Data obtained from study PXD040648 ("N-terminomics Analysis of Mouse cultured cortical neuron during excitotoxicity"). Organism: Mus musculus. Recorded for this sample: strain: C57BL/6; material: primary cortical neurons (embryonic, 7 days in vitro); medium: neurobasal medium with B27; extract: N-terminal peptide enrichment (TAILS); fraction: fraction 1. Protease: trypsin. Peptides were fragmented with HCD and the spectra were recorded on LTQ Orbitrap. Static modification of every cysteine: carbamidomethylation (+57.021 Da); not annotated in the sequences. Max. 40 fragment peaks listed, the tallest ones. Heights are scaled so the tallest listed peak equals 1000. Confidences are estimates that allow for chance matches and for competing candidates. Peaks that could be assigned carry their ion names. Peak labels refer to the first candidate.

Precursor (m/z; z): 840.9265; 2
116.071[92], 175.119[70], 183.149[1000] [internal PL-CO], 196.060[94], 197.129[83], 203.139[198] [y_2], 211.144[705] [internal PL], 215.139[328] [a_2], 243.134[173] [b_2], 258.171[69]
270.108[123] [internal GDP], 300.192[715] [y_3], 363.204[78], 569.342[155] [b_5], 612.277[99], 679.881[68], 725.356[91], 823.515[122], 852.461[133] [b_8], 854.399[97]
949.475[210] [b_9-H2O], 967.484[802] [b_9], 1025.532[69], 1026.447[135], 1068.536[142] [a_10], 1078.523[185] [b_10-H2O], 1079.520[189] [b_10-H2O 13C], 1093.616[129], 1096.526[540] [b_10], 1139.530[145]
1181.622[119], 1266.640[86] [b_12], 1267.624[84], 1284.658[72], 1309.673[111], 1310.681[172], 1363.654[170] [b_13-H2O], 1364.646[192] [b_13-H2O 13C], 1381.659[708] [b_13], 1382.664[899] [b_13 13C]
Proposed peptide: ELLGRGPEDEIGDPLA (near certain)
Elemental formula: C72H117N19O27 | Calculated monoisotopic mass: 1679.8366 Da | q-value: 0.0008 | Protein match: Prolow-density lipoprotein receptor-related protein 1 (Lrp1, Q91ZX7) | Position in protein: 4530-4545 | Taxon: Mus musculus | Order taken from the database: E1-L2, L3-R5, G6-E8, I11-G12, L15-A16